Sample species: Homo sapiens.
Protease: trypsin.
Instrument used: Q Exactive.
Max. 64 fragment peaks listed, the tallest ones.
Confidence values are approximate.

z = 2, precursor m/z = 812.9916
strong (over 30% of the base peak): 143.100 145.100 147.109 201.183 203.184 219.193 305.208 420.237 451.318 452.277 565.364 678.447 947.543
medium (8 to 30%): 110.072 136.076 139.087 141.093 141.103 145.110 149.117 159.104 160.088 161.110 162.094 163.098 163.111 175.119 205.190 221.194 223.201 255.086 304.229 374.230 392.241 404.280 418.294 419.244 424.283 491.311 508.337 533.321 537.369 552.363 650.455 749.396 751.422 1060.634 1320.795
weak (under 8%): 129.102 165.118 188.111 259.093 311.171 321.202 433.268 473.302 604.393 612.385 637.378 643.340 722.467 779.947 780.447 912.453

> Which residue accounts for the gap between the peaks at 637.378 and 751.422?
The observed gap, 114.044, agrees with the residue mass of asparagine (N), 114.043.

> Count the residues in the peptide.
The peptide has 9 residues.

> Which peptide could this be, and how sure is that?
[+304.2054]-FILPVNEGK[+304.2054] [99%]

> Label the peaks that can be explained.
452.28	b1
565.36	b2
678.45	b3
451.32	y1
947.54	y6
424.28	a1
508.34	y2
537.37	a2
751.42	y4
650.46	a3
1060.63	y7
491.31	y2-17
311.17	internal PVN
637.38	y3

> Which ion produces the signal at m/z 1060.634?
At m/z 1060.634 the ion is y7, which denotes the last 7 residues (LPVNEGK), charge 1+.

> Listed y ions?
y1, y2, y3, y4, y6 and y7.

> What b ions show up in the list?
b1, b2 and b3.

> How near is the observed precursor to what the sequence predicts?
The theoretical m/z is 812.9978, which gives an error of -7.6 ppm.